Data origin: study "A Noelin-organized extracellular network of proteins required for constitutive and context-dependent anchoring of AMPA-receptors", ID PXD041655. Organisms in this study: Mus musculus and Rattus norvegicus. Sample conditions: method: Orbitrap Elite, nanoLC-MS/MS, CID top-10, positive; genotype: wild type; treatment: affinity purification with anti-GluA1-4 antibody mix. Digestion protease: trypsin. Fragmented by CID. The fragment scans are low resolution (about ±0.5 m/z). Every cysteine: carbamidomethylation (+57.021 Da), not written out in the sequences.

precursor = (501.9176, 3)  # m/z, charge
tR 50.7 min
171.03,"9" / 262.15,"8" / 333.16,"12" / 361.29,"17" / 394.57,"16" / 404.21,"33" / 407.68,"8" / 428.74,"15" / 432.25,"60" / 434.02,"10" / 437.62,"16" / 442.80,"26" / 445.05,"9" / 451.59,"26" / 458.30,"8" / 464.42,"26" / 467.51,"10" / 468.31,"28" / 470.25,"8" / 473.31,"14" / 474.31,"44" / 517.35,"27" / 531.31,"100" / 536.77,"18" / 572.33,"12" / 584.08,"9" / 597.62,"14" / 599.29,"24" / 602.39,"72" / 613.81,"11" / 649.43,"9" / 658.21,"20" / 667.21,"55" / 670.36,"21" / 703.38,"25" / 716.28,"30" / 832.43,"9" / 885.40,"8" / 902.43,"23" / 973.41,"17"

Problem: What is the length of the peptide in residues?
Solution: Length: 15 residues.

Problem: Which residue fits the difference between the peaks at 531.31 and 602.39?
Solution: The step is 71.08; alanine (A) has residue mass 71.04 and matches it.

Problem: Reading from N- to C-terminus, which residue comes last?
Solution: The residue is lysine (K).

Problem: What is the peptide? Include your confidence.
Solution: AVGNSDGDWAVATLK (prob. 99%)

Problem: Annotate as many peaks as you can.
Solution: 171.03 is b2; 361.29 is y3; 432.25 is y4; 442.80 is b9-18(2+); 451.59 is b9(2+); 531.31 is y5; 536.77 is b11(2+); 572.33 is b12(2+); 602.39 is y6; 613.81 is b13-18(2+); 667.21 is y13(2+); 670.36 is b14-18(2+); 716.28 is b8; 902.43 is b9; 973.41 is b10